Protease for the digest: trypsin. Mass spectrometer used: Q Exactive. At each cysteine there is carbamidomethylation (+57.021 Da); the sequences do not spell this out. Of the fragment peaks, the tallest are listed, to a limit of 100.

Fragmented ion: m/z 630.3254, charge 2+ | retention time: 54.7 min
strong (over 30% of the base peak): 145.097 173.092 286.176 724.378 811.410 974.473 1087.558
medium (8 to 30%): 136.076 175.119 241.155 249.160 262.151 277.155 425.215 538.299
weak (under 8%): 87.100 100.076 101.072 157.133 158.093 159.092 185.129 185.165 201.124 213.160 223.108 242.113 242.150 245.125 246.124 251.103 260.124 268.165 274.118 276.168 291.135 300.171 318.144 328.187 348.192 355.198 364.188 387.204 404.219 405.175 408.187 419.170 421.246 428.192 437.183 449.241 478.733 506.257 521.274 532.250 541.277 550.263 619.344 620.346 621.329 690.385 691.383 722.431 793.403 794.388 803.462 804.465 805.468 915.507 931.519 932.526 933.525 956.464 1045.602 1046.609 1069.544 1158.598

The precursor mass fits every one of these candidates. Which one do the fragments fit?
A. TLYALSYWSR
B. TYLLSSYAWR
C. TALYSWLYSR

C (TALYSWLYSR). b and y ions matched: 5 for A, 2 for B and 12 for C.

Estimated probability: 99%
Marked peaks: 175.119 y(1) | 262.151 y(2) | 425.215 y(3) | 538.299 y(4) | 724.378 y(5) | 811.410 y(6) | 974.473 y(7) | 1087.558 y(8) | 1158.598 y(9) | 173.092 b(2) | 286.176 b(3) | 449.241 b(4) | 158.093 y(1)-NH3 | 245.125 y(2)-NH3 | 408.187 y(3)-NH3 | 521.274 y(4)-NH3 | 793.403 y(6)-H2O | 794.388 y(6)-NH3 | 956.464 y(7)-H2O | 478.733 y(7)-H2O^2+ | 1069.544 y(8)-H2O | 268.165 b(3)-H2O | 145.097 a(2) | 421.246 a(4) | 157.133 int AL-CO | 185.129 int AL | 223.108 int YS-CO | 246.124 int SW-CO | 249.160 int LY-CO | 251.103 int YS | 274.118 int SW | 277.155 int LY | 300.171 int WL | 348.192 int ALY | 364.188 int LYS | 387.204 int SWL | 419.170 int YSW-H2O | 437.183 int YSW | 550.263 int LYSW | 136.076 imm Y | 159.092 imm W
Probably co-isolated: VLLQLALTETR, charge 2, m/z 628.88; its peaks: 213.160 b(2) | 276.168 y(2) | 506.257 y(4) | 619.344 y(5) | 690.385 y(6) | 803.462 y(7) | 931.519 y(8)